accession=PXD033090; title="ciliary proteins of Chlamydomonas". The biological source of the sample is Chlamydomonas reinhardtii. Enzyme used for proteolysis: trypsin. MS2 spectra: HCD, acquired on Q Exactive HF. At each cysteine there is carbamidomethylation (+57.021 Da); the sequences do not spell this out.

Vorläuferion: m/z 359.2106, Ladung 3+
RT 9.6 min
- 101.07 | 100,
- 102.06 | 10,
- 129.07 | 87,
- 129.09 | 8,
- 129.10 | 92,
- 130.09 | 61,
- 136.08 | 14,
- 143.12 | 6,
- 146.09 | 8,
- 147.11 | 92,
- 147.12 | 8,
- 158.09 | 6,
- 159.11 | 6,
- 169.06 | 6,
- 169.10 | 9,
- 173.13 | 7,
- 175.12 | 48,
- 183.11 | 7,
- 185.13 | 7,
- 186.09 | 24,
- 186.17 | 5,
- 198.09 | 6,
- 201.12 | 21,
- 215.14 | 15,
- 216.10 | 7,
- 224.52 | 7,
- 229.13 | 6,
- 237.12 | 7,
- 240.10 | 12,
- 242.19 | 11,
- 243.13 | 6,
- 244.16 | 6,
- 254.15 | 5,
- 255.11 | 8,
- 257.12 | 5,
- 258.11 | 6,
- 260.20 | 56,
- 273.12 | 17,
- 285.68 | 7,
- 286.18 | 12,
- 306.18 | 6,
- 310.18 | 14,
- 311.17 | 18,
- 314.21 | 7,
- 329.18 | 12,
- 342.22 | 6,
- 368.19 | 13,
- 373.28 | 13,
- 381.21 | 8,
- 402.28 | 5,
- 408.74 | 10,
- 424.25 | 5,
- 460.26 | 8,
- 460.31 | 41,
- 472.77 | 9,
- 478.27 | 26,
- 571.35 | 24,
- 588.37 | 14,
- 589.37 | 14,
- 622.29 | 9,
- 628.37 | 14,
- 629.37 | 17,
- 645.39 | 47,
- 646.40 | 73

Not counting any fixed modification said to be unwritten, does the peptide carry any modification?
No, nothing to report.

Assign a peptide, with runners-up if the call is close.
1) LEQVKPAYK	high, 98%

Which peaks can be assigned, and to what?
{"y1": 147.11, "y2": 310.18, "y3": 381.21, "y4": 478.27, "b2": 243.13, "y1-H2O": 129.10, "y1-NH3": 130.09, "y4-H2O": 460.26, "y7-NH3²⁺": 408.74, "y8-H2O²⁺": 472.77, "a2": 215.14, "Q immonium": 101.07, "E immonium": 102.06, "Y immonium": 136.08}
Apparently also in the isolation window: AGQSLLK [z=2] - b2 129.07, b3 257.12, y2 260.20, y3 373.28, y4 460.31, y5 588.37, y6 645.39